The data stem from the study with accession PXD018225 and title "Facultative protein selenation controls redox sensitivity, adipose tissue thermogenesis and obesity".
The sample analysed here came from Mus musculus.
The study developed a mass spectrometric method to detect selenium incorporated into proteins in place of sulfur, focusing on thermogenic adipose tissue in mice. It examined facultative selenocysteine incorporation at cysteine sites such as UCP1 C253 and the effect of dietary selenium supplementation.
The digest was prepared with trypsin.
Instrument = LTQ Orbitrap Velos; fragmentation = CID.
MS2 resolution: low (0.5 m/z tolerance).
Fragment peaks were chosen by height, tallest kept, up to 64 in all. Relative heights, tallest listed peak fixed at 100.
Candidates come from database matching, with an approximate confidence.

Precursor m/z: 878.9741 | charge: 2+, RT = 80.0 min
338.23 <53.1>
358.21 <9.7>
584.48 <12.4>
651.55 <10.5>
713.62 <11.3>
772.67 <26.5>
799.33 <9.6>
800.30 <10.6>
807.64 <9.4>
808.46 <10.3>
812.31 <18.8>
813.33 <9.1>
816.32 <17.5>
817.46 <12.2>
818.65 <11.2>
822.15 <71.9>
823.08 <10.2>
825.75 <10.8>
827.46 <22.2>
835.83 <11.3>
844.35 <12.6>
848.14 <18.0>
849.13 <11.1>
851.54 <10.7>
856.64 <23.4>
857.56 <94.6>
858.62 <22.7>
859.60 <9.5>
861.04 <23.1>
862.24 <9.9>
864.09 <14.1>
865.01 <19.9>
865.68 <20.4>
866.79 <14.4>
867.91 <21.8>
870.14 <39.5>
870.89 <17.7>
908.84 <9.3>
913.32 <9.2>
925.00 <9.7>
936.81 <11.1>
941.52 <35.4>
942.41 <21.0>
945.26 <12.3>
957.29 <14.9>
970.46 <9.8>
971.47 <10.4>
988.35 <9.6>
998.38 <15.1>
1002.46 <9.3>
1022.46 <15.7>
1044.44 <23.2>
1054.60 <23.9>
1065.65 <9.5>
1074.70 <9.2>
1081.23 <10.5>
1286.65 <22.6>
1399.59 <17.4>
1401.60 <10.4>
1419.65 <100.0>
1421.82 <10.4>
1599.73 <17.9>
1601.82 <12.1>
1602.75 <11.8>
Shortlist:
1. [+229.1629]-QLLEVELYSDYR, very high
Molecular formula: C77[13C]4H126N17[15N]O25; Explained intensity: 36%; Protein match: Seipin (Bscl2, Q9Z2E9); Position in protein: 177-188; Organism: Mus musculus; Precursor neutral mass: 1755.934 Da; Order not fixed by the main ion series: Y8-D10, Y11-R12
Ion assignments:
- 1419.65: b10
- 338.23: y2
- 870.14: prec-H2O++
- 941.52: b6
- 1054.60: b7
- 1044.44: y8
- 1286.65: y10 or b9-H2O
- 942.41: b6 iso1
- 812.31: b5
- 816.32: y6
- 1399.59: y11
- 584.48: b3
- 945.26: y7
- 1401.60: b10-H2O
- 358.21: b1
- 799.33: y6-NH3
- 813.33: b5 iso1